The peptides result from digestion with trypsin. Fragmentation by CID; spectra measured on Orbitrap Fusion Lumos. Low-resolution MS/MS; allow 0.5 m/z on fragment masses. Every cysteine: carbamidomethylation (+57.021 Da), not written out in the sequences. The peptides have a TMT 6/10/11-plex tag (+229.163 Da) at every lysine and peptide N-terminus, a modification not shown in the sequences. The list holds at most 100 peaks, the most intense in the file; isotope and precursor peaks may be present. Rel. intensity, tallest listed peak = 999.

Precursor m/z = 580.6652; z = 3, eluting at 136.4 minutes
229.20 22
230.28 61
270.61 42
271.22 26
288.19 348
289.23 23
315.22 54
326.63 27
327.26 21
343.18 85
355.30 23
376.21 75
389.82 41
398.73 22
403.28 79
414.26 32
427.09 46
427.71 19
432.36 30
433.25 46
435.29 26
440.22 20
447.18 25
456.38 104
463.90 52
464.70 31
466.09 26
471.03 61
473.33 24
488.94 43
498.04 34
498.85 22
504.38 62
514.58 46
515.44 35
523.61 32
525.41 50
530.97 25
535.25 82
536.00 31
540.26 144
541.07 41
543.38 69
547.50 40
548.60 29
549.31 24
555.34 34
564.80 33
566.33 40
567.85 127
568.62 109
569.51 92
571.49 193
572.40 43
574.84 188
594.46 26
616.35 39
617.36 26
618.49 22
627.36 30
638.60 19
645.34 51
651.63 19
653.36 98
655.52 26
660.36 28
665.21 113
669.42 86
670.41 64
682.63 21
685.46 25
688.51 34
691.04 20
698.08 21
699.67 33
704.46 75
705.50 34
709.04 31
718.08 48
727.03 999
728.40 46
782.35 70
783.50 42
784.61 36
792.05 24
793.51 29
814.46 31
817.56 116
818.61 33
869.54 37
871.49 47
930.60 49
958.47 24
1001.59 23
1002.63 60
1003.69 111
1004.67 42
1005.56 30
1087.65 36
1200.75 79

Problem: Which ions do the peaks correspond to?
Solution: 288.19 (y2+); 315.22 (a1+); 343.18 (b1+); 403.28 (y3+); 456.38 (b2+); 535.25 (b9-H2O++); 540.26 (y4+); 541.07 (y4+ 13C); 574.84 (precursor-H2O+++); 653.36 (y5+); 669.42 (b11++); 727.03 (b12++); 782.35 (y6+); 814.46 (b6+); 869.54 (y7+); 871.49 (b7+); 958.47 (b8+); 1087.65 (b9+); 1200.75 (b10+)

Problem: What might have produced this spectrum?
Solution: LLITGSGSELHDLR [99%]

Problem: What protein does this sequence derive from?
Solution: Dimethylglycine dehydrogenase, mitochondrial (Dmgdh, Q63342), residues 585 to 598.